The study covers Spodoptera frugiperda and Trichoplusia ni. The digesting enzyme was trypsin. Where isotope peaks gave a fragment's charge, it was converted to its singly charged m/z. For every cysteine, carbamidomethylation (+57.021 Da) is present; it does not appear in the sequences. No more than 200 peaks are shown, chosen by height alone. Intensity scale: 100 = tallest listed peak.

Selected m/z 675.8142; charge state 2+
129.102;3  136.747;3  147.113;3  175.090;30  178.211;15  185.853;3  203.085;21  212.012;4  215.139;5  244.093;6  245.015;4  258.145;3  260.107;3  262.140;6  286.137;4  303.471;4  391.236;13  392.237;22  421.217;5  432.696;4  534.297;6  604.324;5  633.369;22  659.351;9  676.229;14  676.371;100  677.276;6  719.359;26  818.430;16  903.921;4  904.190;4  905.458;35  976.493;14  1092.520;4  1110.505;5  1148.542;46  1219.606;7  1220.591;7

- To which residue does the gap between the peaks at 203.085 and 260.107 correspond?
  A residue mass of 57.021, that of glycine (G), matches the observed gap of 57.022.

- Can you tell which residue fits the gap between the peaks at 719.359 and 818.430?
  Here the gap is 99.071, a match for valine (V) with its residue mass of 99.068.

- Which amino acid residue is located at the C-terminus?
  Lysine (K)

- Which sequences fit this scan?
  - MAGDASVDESQLK (prob. 0.99)

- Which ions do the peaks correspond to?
  y1+ +K = 147.113, y6+ = 719.359, y7+ +V = 818.430, y8+ +S = 905.458, y9+ +A = 976.493, y11+ +GD = 1148.542, b2+ +MA = 203.085, b3+ +G = 260.107, y1-H2O+ = 129.102, a2+ = 175.090, internal-AGD = 244.093, internal-ASV = 258.145

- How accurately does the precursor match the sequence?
  The calculated m/z is 675.8139, so the error is +0.4 ppm.

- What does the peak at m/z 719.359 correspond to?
  The ion y6+ accounts for m/z 719.359: the last 6 residues (DESQLK), charge 1+.

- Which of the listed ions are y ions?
  y1, y6, y7, y8, y9 and y11.

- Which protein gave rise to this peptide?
  Uncharacterized protein LOC113493965 (LOC113493965, A0A7E5VHM7, Trichoplusia ni), residues 62 to 74.